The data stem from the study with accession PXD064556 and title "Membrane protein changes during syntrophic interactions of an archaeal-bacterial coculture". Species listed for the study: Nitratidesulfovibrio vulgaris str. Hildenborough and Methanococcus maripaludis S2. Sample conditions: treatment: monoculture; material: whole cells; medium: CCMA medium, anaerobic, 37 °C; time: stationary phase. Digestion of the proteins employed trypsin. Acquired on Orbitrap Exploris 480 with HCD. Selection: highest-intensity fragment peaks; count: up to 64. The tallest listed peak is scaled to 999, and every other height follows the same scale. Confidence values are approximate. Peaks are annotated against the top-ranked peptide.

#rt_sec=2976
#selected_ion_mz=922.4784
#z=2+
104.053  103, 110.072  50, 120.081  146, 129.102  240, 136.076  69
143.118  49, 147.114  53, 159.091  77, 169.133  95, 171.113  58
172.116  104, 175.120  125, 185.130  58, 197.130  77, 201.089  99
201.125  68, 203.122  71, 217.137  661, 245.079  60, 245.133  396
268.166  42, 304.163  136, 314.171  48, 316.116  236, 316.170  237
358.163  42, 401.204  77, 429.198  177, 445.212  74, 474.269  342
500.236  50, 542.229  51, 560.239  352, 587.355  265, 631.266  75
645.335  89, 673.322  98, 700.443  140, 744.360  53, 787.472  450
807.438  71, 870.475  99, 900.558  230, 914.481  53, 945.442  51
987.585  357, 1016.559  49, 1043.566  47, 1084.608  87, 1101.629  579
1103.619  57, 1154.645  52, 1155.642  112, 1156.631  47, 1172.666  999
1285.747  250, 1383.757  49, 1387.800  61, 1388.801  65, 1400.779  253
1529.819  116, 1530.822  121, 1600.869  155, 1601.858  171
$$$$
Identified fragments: -
Matches: none found